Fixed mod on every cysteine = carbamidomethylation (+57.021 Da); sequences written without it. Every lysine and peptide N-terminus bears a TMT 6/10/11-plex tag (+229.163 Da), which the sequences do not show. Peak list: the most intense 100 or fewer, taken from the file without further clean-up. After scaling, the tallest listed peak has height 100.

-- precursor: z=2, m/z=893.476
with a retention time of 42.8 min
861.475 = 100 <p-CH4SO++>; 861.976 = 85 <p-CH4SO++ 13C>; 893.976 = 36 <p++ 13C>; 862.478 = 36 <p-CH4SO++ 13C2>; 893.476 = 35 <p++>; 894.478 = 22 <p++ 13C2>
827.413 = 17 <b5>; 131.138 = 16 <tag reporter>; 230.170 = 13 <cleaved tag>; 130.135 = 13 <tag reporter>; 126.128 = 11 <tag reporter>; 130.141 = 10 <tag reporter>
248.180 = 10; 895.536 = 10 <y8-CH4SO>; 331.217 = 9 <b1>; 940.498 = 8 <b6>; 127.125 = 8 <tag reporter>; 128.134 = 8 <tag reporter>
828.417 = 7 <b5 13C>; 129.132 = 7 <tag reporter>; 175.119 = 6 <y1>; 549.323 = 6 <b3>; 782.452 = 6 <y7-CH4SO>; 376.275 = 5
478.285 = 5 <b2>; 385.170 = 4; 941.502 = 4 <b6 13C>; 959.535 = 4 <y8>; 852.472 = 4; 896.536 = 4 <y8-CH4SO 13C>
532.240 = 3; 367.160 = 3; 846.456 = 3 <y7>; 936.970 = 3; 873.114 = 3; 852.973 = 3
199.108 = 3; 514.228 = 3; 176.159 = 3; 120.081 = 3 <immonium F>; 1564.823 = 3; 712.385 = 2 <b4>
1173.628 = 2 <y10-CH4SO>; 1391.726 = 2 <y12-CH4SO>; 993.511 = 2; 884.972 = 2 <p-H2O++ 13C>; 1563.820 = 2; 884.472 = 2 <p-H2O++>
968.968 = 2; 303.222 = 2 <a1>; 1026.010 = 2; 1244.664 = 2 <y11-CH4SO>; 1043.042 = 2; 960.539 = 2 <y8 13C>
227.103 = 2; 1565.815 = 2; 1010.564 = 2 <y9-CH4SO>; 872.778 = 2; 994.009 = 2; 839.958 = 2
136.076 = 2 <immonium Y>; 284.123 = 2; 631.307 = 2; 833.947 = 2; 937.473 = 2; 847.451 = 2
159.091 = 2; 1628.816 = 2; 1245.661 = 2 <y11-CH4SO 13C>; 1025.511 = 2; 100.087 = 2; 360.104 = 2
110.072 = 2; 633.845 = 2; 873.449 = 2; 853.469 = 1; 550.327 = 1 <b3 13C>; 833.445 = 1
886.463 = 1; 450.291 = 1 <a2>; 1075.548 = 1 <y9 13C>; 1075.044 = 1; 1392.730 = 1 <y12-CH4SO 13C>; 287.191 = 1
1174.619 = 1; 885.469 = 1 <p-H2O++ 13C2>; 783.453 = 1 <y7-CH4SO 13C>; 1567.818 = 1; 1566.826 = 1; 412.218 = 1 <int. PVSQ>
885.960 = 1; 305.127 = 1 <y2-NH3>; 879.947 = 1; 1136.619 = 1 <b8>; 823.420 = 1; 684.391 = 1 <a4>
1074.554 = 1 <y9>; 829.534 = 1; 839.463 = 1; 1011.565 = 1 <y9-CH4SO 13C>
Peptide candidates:
1) TFAYDIPVSQIM[Oxidation]R - 99%
Modified residues: oxidation on M12 | Elemental formula: C78[13C]4H129N18[15N]O23S | Intensity explained: 83% | Bond coverage: 8 of 12 | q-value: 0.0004 | Peptide ends: one end was not made by the enzyme

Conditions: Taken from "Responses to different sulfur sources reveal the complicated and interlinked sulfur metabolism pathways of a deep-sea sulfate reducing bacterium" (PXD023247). Sample organism: Oceanidesulfovibrio marinus. Sample details: run type: fraction series; strain: CS1; material: cells. The peptides result from digestion with trypsin. Data were collected with HCD fragmentation on Q Exactive Plus.